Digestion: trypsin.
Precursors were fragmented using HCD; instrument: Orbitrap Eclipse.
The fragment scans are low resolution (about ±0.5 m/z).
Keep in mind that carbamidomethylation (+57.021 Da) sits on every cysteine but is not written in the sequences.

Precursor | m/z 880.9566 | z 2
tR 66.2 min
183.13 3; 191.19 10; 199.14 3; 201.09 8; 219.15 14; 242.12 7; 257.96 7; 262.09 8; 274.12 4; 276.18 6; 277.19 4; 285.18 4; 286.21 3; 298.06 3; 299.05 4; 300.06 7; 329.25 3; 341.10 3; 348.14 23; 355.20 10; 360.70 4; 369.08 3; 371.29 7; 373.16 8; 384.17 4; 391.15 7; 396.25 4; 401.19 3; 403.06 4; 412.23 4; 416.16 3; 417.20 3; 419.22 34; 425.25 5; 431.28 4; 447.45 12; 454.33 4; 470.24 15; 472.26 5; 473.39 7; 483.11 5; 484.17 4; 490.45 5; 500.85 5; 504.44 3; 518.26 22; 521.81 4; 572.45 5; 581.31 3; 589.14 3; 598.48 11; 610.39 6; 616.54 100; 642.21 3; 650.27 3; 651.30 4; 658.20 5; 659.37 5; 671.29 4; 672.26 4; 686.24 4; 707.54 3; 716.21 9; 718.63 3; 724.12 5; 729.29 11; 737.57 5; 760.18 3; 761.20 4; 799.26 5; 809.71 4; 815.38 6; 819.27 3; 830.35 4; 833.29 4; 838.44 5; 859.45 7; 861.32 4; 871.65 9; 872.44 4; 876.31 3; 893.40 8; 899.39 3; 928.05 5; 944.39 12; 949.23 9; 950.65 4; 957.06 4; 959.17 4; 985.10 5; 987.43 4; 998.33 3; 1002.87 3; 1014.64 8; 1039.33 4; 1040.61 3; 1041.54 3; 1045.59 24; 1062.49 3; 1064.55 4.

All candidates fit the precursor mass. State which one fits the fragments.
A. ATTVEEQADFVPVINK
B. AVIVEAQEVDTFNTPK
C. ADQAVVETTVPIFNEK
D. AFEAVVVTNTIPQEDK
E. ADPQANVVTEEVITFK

AFEAVVVTNTIPQEDK, listed as D. The number of matched b and y ions is 5 for A, 1 for B, 5 for C, 16 for D and 3 for E.

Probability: 0.99
Annotation: 191.19 = a2 | 201.09 = b2-H2O | 219.15 = b2 | 262.09 = y2 | 348.14 = b3 | 401.19 = b4-H2O | 419.22 = b4 | 518.26 = b5 | 616.54 = y5 | 716.21 = b7 | 729.29 = y6 | 830.35 = y7 | 944.39 = y8 | 1045.59 = y9